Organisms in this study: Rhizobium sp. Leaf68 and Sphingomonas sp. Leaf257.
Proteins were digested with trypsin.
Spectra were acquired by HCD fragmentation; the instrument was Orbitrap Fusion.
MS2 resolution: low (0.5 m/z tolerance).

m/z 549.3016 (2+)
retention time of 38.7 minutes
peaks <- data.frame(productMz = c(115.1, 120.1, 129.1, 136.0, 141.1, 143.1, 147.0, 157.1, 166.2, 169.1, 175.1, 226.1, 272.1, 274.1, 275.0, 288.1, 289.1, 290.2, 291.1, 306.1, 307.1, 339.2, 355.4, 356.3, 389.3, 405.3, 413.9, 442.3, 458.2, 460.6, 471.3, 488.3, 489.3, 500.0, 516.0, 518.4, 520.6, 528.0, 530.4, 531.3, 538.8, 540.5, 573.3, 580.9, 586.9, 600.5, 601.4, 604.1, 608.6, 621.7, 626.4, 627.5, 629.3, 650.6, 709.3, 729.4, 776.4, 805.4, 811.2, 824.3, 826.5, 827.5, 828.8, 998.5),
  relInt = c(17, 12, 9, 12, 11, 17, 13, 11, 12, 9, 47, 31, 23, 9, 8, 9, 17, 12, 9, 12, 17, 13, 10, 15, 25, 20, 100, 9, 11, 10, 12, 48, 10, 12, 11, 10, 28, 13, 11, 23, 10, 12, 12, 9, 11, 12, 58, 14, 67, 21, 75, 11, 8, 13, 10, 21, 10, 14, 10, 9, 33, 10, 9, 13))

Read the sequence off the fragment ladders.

Neutral precursor mass: 1096.589 Da, from m/z 549.3016 at charge 2+.

y ladder (C-terminus first), start = water + proton (19.018):
y1 175.1: +156.1 = R
y2 290.2: +115.1 = D
y3 389.3: +99.1 = V
y4 488.3: +99.0 = V
y5 601.4: +113.1 = L/I
y6 729.4: +128.0 = K/Q
y7 826.5: +97.1 = P
y9 998.5: +172.0 = a mass that would fit A + T, or D + G
Intact peptide (MH+) less the final y ion: 99.1 = V

b ladder, read from the N-terminal end, beginning with a proton (1.007):
b? 157.1: +156.1 = a mass that would fit R, or G + V
b? 272.1: +115.0 = D
b? 709.3: +437.2 = a gap (residues unknown)
Remainder from the last b ion to MH+ minus water: 370.3 = a gap (residues unknown)

The complement of y 998.5 lies 57.0 from b 157.1: G

This spectrum was matched to VGDPQIVVDR, which has a computed mass of 1096.588 Da. Caveat: nothing in these steps tells L from I or K from Q.

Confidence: 99%
Identified fragments: y7++ at 413.9 | y5 at 601.4 | y4 at 488.3 | y1 at 175.1 | y7 at 826.5 | y3 at 389.3 | b3 at 272.1 | y6 at 729.4 | y9 at 998.5 | y9++ at 500.0 | y2 at 290.2 | parent-H2O++ at 540.5 | y4-NH3 or y8++ at 471.3 | b2 at 157.1 | y4 iso1 at 489.3 | y7 iso1 at 827.5 | b7 at 709.3 | a2 at 129.1